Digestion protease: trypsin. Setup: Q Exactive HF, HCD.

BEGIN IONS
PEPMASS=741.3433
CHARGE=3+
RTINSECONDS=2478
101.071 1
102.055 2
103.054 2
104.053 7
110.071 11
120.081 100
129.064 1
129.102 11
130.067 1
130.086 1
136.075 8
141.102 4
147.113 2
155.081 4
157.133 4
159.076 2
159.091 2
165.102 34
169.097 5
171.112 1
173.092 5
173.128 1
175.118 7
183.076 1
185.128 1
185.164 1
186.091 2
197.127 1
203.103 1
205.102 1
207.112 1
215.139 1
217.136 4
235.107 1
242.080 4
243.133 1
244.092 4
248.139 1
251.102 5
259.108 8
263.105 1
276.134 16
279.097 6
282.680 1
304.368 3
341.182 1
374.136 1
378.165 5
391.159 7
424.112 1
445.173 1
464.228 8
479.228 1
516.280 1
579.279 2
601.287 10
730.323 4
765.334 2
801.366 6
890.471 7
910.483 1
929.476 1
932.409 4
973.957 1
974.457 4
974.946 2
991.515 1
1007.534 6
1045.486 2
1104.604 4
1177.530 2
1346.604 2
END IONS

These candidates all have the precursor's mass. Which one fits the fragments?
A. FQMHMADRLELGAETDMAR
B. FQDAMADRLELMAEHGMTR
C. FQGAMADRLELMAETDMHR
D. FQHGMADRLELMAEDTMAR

Answer: B
Matches among the b and y ions: 3 for A, 11 for B, 3 for C and 3 for D.

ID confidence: 99%
Fragment ions:
- immonium F, 120.081
- b2, 276.134
- immonium H, 110.071
- y5, 601.287
- y4, 464.228
- b2-NH3, 259.108
- b3, 391.159
- immonium M, 104.053
- y1, 175.118
- y7, 801.366
- y6, 730.323
- y8, 932.409
- internal-QD, 244.092
- immonium E, 102.055
- y9, 1045.486
- b10, 1177.530
- internal-LE-CO, 215.139
- y17(2+), 973.957
- b3-NH3, 374.136
- internal-LE, 243.133
- immonium Q, 101.071
- a2, 248.139
- b4-NH3, 445.173